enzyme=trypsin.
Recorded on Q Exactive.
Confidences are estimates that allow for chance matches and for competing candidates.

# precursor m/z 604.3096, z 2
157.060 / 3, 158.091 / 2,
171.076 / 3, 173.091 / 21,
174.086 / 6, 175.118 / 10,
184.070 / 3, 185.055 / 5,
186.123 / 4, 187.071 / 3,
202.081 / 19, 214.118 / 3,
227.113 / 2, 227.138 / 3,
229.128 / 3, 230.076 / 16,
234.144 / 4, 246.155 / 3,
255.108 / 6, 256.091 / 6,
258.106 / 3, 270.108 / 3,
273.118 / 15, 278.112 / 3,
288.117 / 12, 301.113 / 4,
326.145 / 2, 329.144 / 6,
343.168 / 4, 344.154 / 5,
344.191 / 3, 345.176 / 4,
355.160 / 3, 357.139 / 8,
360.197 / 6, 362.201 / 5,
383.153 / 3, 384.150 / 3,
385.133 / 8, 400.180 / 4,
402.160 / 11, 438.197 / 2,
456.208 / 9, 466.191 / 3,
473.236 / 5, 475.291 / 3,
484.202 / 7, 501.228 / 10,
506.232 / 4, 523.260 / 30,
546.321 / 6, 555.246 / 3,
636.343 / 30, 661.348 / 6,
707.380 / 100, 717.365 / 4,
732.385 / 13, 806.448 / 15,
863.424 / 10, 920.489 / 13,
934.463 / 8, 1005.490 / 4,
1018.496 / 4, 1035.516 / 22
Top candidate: TADNVAIYNAR (secure)
Formula: C51H82N16O18; Monoisotopic mass: 1206.5993 Da; Precursor error: +4.4 ppm; Share of listed intensity explained: 71%; Precursor neutral mass: 1206.605 Da; Residues the ladder does not order: T1-A2
Fragment assignments: y1-NH3 (158.091), b2 (173.091), y1 (175.118), int(NV-CO) (186.123), int(AD) (187.071), int(DN-CO) (202.081), int(NV) (214.118), y2-NH3 (229.128), int(DN) (230.076), y2 (246.155), b3-H2O (270.108), int(YN) (278.112), b3 (288.117), int(ADN) (301.113), int(DNV) (329.144), y3-NH3 (343.168), y3 (360.197), b4-H2O (384.150), b4-NH3 (385.133), int(ADNV) (400.180), b4 (402.160), a5 (473.236), b5-NH3 (484.202), b5 (501.228), y4-NH3 (506.232), y4 (523.260), y5 (636.343), y6 (707.380), y7 (806.448), y8 (920.489), y9-NH3 (1018.496), y9 (1035.516)